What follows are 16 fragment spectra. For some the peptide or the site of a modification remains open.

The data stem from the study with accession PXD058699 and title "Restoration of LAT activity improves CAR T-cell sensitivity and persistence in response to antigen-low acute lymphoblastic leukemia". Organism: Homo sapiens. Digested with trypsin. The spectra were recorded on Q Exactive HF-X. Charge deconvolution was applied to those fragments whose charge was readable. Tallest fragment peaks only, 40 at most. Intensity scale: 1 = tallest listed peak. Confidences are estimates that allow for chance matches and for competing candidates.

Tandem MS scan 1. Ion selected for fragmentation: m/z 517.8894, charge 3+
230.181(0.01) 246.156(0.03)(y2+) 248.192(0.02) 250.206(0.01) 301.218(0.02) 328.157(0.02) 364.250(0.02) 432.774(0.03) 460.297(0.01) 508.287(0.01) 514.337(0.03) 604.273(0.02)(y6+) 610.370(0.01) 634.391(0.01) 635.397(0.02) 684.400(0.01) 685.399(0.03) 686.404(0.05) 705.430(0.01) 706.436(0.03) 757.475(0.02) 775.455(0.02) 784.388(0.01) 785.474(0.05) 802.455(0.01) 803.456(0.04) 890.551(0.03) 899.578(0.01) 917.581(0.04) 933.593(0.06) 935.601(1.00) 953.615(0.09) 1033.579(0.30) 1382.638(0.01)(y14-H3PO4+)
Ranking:
  AGSRPQS[+79.9663]PSGDADAR, probability 50%

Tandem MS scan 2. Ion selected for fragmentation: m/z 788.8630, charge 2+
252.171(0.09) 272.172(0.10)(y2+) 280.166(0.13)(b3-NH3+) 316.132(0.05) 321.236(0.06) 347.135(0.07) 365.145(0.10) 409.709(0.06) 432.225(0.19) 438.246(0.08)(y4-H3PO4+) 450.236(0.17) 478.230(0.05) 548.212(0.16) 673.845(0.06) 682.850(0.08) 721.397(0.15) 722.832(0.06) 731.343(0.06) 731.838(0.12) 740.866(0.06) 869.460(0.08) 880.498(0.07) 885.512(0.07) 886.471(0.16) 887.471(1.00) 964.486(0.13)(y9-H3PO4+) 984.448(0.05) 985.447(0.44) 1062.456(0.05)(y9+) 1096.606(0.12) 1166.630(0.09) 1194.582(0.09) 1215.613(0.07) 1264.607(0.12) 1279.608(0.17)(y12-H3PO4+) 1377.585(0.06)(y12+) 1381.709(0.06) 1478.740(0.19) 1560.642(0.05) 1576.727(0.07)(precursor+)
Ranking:
  AKPAM[+15.9949]PQDSVPS[+79.9663]PR, probability 75%
  AKPAM[+15.9949]PQDS[+79.9663]VPSPR, probability 10%

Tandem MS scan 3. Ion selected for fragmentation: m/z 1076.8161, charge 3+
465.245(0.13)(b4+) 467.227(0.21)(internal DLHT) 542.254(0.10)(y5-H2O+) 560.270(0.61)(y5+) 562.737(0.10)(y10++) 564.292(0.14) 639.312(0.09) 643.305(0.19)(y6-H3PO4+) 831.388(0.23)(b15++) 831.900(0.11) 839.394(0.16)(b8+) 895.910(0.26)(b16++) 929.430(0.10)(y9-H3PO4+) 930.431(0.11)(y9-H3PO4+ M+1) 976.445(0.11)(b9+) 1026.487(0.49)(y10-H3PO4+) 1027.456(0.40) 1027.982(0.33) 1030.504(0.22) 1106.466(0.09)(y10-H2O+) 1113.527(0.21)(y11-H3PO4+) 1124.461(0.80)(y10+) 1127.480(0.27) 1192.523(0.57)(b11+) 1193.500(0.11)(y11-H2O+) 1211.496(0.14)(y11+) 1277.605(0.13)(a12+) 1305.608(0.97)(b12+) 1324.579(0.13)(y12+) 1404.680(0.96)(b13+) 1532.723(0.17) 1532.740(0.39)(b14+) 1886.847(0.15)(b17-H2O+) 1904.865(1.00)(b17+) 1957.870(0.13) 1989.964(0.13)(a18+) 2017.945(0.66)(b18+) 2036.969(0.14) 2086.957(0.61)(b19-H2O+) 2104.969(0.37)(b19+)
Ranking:
  VDLHTSGEHSELVQEENLSPGTQT[+79.9663]PSNDK, probability 90%
  VDLHTSGEHSELVQEENLSPGT[+79.9663]QTPSNDK, probability 5%
Elemental formula: C130H207N38O56P

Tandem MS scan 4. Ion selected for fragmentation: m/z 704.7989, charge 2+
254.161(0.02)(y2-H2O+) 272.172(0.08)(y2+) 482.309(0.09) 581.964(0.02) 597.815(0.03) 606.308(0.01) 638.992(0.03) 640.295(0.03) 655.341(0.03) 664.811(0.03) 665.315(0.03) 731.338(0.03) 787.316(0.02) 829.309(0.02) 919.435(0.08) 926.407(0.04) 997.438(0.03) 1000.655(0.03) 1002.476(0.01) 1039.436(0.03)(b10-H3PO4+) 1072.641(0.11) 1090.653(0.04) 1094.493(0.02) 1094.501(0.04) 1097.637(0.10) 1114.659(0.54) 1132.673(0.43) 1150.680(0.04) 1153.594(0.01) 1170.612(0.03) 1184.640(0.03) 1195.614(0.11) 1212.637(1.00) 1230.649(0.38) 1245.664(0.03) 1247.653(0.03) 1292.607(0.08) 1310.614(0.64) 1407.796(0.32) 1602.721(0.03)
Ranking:
  [-17.0265]-QTS[+79.9663]PVPSPLS[+79.9663]PR, probability 20%
  [-17.0265]-QT[+79.9663]SPVPSPLS[+79.9663]PR, probability 15%
  [-17.0265]-QTS[+79.9663]PVPS[+79.9663]PLSPR, probability 10%
  [-17.0265]-QT[+79.9663]SPVPS[+79.9663]PLSPR, probability 5%

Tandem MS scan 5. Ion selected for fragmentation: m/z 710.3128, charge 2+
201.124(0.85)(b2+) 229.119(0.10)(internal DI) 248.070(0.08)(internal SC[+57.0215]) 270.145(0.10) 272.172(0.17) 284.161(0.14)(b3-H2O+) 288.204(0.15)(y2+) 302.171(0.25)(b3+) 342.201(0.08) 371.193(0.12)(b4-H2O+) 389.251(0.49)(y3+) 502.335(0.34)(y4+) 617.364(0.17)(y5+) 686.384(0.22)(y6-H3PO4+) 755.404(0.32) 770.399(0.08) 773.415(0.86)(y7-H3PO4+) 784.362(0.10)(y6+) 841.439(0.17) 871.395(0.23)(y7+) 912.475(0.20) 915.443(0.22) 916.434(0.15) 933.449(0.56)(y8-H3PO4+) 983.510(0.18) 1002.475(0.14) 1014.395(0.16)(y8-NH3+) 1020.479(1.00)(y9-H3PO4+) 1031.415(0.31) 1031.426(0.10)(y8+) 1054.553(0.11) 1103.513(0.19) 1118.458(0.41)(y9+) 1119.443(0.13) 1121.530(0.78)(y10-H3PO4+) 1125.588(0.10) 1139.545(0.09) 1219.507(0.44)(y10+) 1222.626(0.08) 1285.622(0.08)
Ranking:
  SLTSC[+57.0215]SS[+79.9663]DITLR, probability 98%
Elemental formula: C53H95N16O25PS

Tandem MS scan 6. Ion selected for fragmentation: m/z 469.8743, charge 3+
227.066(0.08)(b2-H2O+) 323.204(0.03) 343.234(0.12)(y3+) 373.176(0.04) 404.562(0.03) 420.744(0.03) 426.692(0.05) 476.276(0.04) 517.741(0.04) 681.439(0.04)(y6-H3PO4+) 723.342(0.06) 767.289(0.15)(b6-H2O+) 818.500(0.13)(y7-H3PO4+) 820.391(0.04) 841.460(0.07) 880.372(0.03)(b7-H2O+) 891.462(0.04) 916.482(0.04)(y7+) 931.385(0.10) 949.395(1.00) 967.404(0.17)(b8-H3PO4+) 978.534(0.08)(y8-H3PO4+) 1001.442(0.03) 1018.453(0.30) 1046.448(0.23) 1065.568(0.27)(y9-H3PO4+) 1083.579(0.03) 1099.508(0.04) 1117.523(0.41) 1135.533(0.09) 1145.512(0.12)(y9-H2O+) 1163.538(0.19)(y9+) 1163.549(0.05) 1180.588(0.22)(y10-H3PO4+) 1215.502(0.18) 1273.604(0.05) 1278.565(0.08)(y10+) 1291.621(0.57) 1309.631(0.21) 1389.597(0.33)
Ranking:
  EDSC[+57.0215]HRLS[+79.9663]PVK, probability 99%
Elemental formula: C54H91N18O22PS

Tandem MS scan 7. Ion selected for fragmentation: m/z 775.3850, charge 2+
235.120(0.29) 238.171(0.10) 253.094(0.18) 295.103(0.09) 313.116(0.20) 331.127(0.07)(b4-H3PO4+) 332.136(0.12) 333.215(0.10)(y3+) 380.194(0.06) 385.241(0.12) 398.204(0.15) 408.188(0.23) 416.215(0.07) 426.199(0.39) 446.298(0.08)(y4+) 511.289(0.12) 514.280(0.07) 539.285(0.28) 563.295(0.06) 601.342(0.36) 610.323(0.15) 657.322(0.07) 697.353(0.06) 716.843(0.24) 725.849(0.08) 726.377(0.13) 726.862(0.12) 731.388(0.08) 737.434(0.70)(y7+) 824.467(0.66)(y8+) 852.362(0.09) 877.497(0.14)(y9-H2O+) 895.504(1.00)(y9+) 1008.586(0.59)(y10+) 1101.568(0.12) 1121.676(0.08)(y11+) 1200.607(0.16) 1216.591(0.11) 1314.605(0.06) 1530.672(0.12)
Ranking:
  S[+79.9663]SSSLLASPGHISVK, probability 40%
  SS[+79.9663]SSLLASPGHISVK, probability 25%
  SSSS[+79.9663]LLASPGHISVK, probability 20%
  SSS[+79.9663]SLLASPGHISVK, probability 15%

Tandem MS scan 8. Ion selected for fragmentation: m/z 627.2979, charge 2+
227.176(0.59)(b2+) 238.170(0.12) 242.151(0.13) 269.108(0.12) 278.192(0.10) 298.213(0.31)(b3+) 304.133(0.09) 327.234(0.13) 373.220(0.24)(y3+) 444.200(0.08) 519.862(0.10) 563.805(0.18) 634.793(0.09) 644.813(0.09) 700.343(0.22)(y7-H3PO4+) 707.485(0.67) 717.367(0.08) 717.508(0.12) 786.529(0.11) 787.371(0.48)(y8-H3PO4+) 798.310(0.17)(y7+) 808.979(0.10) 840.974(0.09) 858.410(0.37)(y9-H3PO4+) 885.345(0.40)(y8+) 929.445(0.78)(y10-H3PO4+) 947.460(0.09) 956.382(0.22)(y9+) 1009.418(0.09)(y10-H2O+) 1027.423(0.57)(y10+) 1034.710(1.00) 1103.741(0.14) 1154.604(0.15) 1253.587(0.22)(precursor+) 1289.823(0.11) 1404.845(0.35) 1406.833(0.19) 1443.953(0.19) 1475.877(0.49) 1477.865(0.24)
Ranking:
  LLAASGSNS[+79.9663]PTR, probability 75%
  LLAASGS[+79.9663]NSPTR, probability 15%

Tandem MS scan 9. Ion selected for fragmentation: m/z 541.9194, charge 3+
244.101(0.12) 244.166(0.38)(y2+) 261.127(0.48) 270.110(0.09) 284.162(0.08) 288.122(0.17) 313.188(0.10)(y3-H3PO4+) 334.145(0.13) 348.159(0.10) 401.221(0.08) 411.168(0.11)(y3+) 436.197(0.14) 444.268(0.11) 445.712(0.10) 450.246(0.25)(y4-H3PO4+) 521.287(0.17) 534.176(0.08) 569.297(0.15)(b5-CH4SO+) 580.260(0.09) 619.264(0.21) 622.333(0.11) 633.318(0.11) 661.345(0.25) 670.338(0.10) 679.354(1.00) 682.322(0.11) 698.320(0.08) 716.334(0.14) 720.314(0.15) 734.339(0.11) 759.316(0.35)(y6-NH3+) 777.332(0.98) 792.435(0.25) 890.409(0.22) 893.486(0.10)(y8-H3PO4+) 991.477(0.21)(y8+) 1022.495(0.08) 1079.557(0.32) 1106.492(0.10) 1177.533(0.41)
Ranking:
  [+42.0106]-M[+15.9949]SKDIKSVEHS[+79.9663]PK, probability 85%
Elemental formula: C65H111N18O26PS

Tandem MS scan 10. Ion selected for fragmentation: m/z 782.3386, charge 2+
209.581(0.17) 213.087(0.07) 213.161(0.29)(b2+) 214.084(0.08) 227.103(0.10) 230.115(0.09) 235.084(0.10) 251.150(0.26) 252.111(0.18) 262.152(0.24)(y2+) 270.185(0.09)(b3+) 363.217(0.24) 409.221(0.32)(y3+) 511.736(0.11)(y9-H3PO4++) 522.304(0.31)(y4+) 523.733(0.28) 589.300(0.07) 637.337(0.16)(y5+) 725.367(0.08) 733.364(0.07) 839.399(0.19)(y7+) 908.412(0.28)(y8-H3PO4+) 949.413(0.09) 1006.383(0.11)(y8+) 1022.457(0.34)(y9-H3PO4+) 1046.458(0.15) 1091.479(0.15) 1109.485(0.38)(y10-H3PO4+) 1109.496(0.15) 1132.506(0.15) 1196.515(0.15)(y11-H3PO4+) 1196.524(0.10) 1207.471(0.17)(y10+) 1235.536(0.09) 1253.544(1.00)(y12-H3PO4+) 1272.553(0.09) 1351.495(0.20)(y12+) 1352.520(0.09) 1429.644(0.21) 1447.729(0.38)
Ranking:
  VLGSSNS[+79.9663]DSDLFSR, probability 95%
Elemental formula: C61H99N18O28P

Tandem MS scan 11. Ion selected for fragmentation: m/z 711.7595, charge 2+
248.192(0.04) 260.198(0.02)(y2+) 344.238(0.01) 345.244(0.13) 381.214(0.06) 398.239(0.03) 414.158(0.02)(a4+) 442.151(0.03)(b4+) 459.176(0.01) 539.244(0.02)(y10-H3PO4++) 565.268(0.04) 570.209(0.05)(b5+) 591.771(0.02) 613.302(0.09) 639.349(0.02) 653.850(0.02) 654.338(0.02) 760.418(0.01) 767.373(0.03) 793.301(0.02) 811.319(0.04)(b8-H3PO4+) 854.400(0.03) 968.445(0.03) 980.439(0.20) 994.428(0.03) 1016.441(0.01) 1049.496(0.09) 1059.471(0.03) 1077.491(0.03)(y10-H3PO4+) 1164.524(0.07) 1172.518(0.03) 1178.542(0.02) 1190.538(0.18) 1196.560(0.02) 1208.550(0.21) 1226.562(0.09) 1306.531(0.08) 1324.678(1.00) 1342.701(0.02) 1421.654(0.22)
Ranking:
  SC[+57.0215]GHQTS[+79.9663]ASS[+79.9663]LK, probability 20%
  SC[+57.0215]GHQT[+79.9663]SASS[+79.9663]LK, probability 20%
  SC[+57.0215]GHQT[+79.9663]SAS[+79.9663]SLK, probability 20%
  SC[+57.0215]GHQTS[+79.9663]AS[+79.9663]SLK, probability 20%

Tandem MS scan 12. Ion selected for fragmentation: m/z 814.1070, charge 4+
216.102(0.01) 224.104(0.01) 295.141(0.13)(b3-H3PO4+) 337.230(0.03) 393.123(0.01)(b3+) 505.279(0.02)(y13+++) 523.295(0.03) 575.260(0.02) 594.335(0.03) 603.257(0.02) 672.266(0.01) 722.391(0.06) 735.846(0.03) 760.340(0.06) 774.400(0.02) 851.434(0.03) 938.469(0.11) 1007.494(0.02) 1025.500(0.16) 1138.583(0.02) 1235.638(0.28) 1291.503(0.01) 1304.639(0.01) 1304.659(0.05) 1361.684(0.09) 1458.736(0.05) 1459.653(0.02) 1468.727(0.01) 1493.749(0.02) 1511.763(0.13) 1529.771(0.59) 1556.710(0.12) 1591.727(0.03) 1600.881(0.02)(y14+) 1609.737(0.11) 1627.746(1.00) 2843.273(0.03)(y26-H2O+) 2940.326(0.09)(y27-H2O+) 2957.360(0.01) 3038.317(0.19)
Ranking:
  S[+79.9663]QPPGEDSDTDVDDDSRPPGRPAEVHLER, probability 45%
  SQPPGEDS[+79.9663]DTDVDDDSRPPGRPAEVHLER, probability 5%

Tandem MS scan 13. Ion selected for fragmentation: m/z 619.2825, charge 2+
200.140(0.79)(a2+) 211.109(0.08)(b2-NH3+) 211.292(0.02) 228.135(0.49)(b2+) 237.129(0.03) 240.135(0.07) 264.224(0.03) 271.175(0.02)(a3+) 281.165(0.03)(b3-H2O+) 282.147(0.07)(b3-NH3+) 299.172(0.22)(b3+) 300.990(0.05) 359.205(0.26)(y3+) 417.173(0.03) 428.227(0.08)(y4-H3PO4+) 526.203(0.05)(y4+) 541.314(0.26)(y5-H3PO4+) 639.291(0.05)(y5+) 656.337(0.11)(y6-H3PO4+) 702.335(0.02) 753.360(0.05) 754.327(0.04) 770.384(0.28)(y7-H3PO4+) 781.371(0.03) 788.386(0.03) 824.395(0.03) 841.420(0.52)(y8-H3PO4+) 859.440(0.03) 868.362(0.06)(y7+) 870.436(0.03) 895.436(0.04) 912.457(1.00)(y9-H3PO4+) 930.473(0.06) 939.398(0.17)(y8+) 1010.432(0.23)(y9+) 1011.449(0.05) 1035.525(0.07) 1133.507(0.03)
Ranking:
  NLAANDLS[+79.9663]PSR, probability 98%
Elemental formula: C47H81N16O21P

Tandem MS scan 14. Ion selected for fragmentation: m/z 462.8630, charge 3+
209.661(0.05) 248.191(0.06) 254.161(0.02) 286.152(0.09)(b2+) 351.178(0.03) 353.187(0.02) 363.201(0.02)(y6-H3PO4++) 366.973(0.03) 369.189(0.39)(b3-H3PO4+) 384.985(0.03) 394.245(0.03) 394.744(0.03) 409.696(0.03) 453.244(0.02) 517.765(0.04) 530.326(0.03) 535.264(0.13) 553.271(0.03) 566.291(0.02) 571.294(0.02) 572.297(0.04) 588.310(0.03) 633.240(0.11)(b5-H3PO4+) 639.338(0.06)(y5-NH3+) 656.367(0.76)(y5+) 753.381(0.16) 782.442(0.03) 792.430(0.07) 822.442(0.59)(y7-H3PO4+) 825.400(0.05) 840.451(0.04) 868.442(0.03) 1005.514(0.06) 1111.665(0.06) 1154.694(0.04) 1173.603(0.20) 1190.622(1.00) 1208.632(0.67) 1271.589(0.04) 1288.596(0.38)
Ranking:
  RET[+79.9663]PS[+79.9663]PRPMR, probability 90%
Elemental formula: C50H89N19O21P2S

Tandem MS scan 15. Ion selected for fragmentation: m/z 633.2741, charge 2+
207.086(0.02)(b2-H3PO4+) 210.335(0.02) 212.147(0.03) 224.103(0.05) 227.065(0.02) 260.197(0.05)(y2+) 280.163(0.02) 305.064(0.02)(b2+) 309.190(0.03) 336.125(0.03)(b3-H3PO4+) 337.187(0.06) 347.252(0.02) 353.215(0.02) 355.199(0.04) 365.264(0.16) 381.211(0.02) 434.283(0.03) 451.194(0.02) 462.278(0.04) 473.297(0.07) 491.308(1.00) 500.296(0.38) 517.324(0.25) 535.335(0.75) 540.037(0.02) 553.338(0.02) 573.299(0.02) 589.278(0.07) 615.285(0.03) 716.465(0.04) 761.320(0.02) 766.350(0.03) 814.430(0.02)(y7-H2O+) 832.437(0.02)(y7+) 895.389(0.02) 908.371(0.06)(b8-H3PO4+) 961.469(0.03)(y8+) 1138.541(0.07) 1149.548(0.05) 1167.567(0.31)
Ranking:
  S[+79.9663]HEEVNTELK, probability 90%
Elemental formula: C49H81N14O23P

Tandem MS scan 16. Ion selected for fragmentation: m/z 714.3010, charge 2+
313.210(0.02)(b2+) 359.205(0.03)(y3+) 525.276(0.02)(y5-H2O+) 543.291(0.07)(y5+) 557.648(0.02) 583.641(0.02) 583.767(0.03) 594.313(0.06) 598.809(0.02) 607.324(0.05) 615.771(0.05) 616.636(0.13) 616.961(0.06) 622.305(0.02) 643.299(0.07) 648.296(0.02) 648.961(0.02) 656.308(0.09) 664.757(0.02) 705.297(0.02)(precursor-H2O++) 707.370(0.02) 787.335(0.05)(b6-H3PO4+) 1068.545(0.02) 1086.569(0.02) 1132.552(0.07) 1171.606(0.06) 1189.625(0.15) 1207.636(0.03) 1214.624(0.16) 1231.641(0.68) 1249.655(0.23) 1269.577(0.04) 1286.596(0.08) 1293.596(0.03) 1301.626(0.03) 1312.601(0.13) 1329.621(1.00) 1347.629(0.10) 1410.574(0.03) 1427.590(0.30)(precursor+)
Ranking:
  RRHS[+79.9663]TS[+79.9663]PSPSR, probability 30%
  RRHSTS[+79.9663]PS[+79.9663]PSR, probability 20%
  RRHST[+79.9663]S[+79.9663]PSPSR, probability 20%
  RRHS[+79.9663]TSPS[+79.9663]PSR, probability 10%